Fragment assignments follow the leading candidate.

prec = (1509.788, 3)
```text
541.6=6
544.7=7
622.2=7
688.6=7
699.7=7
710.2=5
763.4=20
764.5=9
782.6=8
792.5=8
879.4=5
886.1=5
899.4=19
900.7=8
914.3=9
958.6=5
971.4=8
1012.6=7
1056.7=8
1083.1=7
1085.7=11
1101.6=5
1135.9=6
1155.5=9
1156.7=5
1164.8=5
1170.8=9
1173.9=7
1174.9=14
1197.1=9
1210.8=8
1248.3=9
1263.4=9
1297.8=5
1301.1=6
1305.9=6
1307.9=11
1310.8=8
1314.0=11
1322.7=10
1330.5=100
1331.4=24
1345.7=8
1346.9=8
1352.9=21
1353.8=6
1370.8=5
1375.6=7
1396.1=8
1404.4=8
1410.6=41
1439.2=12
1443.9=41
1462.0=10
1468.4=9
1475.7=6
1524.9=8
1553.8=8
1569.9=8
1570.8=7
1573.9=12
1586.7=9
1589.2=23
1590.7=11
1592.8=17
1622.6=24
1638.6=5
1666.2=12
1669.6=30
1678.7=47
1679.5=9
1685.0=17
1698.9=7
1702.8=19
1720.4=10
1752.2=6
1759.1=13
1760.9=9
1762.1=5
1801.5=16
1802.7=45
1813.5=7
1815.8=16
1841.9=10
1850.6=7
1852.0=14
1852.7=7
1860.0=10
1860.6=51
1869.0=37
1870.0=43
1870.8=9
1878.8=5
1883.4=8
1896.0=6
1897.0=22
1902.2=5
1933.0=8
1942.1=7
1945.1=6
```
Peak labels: 763.4 = y7, 899.4 = y8 +K(+8.01), 1012.6 = y9 +L, 1352.9 = y12 +VQI, 1524.9 = y14 +GD, 1330.5 = y24²⁺, 1869.0 = b16, 1310.8 = b22²⁺, 792.5 = b7-H2O, 1155.5 = b10-H2O, 1852.0 = b16-NH3, 1443.9 = b25-H2O²⁺, 764.5 = y7 iso1, 1353.8 = y12 iso1, 1870.0 = b16 iso1
Match: ISVPIHYDTFPLIEQDPQQFK(+8.01)DAVNVGDVQILK(+8.01)PGESVQF
Estimated confidence: good, 85%
Modified residues: a heavy SILAC label on K21 and a heavy SILAC label on K33
Monoisotopic mass: 4526.3344 Da
Explained intensity: 27%
Bonds covered: 7 of 39
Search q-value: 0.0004
Taxon: Staphylococcus aureus

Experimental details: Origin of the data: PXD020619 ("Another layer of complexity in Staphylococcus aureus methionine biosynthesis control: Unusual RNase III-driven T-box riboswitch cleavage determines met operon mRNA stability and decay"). Species: Staphylococcus aureus subsp. aureus str. Newman. The digest was prepared with trypsin. Fragment ions were generated by CID. Low-resolution MS/MS; allow 0.5 m/z on fragment masses.